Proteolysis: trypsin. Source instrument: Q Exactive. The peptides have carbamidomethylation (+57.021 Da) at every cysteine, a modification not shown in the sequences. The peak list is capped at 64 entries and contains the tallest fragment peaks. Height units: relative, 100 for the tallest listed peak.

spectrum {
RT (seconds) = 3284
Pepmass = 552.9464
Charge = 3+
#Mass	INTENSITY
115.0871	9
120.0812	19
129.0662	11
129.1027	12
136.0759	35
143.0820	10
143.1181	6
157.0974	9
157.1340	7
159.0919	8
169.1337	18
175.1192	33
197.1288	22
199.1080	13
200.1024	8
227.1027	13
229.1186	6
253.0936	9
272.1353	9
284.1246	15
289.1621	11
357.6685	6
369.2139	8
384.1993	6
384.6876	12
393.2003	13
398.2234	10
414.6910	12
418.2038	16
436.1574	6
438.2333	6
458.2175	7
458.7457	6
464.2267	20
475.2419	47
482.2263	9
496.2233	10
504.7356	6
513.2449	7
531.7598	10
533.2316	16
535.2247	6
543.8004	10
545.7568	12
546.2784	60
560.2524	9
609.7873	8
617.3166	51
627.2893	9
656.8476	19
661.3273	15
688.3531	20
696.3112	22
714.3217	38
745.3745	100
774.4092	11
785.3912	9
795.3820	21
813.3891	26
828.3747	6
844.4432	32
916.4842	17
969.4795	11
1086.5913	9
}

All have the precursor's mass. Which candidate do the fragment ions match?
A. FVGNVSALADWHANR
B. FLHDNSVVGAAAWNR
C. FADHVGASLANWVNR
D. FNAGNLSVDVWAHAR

FLHDNSVVGAAAWNR, choice B.

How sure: firm, 99%
Annotated peaks: 175.1192 y1; 289.1621 y2; 475.2419 y3; 546.2784 y4; 617.3166 y5; 688.3531 y6; 745.3745 y7; 844.4432 y8; 398.2234 b3; 513.2449 b4; 627.2893 b5; 714.3217 b6; 357.6685 b6++; 813.3891 b7; 969.4795 b9; 272.1353 y2-NH3; 458.2175 y3-NH3; 696.3112 b6-H2O; 795.3820 b7-H2O; 785.3912 a7; 115.0871 internal AA-CO; 129.0662 internal GA; 129.1027 internal VG-CO; 143.0820 internal AA; 157.0974 internal VG; 200.1024 internal GAA; 253.0936 internal HD; 120.0812 immonium F; 159.0919 immonium W
Probable co-eluting peptide: VPVAHHDGNYQIDPEGLAALKDQDR, 5+, precursor 552.48. Ions: 197.1288 b2; 418.2038 y3; 533.2316 y4; 661.3273 y5; 774.4092 y6; 916.4842 y8; 1086.5913 y10